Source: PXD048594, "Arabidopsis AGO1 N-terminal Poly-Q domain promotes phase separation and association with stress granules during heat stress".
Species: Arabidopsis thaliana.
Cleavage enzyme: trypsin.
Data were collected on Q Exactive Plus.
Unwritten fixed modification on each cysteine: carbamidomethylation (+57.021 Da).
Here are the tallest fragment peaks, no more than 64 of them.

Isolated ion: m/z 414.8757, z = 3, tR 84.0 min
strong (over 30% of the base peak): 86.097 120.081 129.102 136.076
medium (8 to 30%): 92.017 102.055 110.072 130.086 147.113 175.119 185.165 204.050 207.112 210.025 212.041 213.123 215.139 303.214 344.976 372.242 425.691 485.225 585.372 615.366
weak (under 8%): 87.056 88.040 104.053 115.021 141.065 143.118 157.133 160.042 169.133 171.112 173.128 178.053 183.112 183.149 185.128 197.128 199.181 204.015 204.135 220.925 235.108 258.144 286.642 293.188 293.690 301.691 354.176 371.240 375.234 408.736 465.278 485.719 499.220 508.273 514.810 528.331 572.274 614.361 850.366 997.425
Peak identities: 88.040: imm D; 120.081: imm F; 129.102: y1-H2O; 130.086: y1-NH3; 136.076: imm Y; 147.113: y1; 197.128: y3++; 286.642: b5++; 425.691: b7++; 499.220: b8++; 508.273: y4; 572.274: b5; 850.366: b7; 997.425: b8
Call: GDRKDYDFVK
P(correct): 0.99
Competing matches: none close
PTMs: none | Chemical formula: C55H83N15O18 | Precursor mass error: +1.0 ppm | Matched intensity: 35% | Precursor neutral mass: 1241.605 Da | Order not shown by the fragments: G1-D5